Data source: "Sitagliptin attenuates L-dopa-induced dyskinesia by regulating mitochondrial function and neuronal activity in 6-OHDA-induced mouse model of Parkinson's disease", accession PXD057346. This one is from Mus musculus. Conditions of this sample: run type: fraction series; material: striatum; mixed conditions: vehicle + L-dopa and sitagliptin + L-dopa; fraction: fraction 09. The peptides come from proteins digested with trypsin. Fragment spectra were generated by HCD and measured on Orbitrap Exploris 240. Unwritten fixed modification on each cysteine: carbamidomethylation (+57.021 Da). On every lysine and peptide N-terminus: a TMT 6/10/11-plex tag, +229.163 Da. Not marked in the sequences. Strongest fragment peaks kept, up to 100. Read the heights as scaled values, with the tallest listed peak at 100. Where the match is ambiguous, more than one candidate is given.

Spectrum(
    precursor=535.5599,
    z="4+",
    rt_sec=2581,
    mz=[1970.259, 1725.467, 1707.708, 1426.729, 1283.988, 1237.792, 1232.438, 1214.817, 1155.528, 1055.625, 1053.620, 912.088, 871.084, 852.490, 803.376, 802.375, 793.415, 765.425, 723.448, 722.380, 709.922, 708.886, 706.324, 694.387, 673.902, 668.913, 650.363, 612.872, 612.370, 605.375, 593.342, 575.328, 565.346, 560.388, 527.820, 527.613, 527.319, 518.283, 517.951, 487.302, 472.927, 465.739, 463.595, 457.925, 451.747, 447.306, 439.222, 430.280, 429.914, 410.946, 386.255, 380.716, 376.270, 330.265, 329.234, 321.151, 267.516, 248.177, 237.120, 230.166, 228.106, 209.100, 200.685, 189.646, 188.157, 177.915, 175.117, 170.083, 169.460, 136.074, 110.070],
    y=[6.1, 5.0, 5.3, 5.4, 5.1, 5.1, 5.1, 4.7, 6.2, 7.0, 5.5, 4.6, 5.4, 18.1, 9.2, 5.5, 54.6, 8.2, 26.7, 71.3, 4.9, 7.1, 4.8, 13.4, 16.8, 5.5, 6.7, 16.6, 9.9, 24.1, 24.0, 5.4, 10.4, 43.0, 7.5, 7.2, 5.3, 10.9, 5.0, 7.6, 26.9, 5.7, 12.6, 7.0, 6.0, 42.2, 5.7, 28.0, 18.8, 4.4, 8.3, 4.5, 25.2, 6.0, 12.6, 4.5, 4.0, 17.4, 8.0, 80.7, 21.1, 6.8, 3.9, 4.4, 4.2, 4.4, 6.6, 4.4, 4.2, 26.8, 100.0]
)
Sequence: VTYEAHKEYLAK (0.99)
Modifications: only the fixed ones; Calculated monoisotopic mass: 2138.2344 Da; Error: -11.2 ppm; Explained intensity: 70%; Bond coverage: 11 of 11; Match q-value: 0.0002; Protein match: Neurobeachin (Nbea, Q9EPN1); Protein's organism: Mus musculus; Precursor neutral mass: 2138.210 Da
Peak annotations:
376.270	y1
447.306	y2
560.388	y3
723.448	y4
852.490	y5
605.375	y6++
673.902	y7++
329.234	b1
430.280	b2
593.342	b3
722.380	b4
793.415	b5
465.739	b6++
429.914	b7+++
708.886	b8++
472.927	b8+++
765.425	y9-NH3++
575.328	b3-H2O
565.346	a3
694.387	a4
209.100	internal AH
487.302	internal KE
650.363	internal KEY
110.070	imm(H)
136.074	imm(Y)
230.166	cleaved tag